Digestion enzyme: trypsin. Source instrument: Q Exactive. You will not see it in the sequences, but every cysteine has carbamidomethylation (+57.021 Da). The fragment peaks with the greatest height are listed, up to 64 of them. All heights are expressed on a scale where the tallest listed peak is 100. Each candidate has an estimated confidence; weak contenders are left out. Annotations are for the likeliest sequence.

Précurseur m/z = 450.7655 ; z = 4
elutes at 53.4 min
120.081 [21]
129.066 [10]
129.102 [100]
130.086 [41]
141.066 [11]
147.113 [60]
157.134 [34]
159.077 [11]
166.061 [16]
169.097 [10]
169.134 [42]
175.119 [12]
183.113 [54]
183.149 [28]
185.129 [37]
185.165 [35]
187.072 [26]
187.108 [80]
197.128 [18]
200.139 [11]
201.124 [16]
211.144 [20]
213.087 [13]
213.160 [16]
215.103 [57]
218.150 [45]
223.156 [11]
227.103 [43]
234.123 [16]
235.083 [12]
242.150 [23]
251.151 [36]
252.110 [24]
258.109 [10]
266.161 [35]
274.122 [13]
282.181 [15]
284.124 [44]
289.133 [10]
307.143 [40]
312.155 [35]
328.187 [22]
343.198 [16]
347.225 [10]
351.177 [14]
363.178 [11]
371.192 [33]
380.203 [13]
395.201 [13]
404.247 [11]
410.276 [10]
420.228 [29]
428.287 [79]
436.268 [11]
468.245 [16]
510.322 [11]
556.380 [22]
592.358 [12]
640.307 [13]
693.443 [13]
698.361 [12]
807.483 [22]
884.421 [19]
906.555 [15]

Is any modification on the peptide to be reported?
No modifications to list.

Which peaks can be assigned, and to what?
129.102	y1-H2O
428.287	y4
147.113	y1
218.150	y2
284.124	internal GEP
130.086	y1-NH3
185.129	b2
312.155	internal PVD
157.134	a2
371.192	b4
242.150	b3
328.187	internal DVL
556.380	y5
807.483	y7
201.124	y2-NH3
343.198	a4
468.245	b5
282.181	internal PIA
906.555	y8
351.177	internal VNH
693.443	y6
380.203	internal NHK
510.322	y9++
200.139	y2-H2O
404.247	y7++
347.225	y6++
410.276	y4-H2O
258.109	internal AGE

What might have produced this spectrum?
1) LAGEPVDVLVNHKPIAK	almost certain

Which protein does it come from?
Flagellar motor switch protein FliN (fliY, F7ITY1), residues 350 to 366.